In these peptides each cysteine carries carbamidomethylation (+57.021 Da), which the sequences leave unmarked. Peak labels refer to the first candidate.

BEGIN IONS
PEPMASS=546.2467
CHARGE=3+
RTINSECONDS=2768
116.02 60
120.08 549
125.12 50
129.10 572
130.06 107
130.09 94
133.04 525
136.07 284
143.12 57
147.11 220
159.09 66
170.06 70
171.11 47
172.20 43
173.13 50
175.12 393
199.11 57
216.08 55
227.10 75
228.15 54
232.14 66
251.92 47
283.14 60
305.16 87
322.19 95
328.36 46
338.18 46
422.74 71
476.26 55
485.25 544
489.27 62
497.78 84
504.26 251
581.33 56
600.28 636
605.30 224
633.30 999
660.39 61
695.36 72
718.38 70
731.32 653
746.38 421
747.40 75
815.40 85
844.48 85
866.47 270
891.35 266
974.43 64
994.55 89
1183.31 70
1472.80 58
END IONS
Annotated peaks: 175.12 [y1 +R] | 322.19 [y2 +F] | 485.25 [y3 +Y] | 600.28 [y4 +D] | 731.32 [y5 +M] | 891.35 [y6 +C] | 228.15 [b2 +AR] | 504.26 [b4 +FE] | 633.30 [b5 +E] | 746.38 [b6 +L] | 305.16 [y2-NH3] | 476.26 [a4] | 605.30 [a5] | 120.08 [immonium F] | 133.04 [immonium C(cam)] | 136.07 [immonium Y]
Leading candidate: ARFEELCMDYFR
Certainty: 99%
Chemical formula: C72H105N19O21S2
Theoretical neutral mass: 1635.7174 Da
Error: +0.5 ppm
Bond coverage: 9 of 11
Protein: Heat shock protein HSP70 (TGGT1_273760, A0A125YP12)
Neutral mass: 1635.718 Da
Order not fixed by the main ion series: A1-R2, F3-E4

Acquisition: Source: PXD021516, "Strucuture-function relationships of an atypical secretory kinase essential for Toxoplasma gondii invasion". Species: Toxoplasma gondii GT1. RON4 immunoprecipitate run into SDS-PAGE gel, in-gel trypsin digestion, nanoLC (Easy nLC 1000, C18) on Q Exactive Plus Orbitrap. Protease used: trypsin. Analysis was carried out on Q Exactive Plus.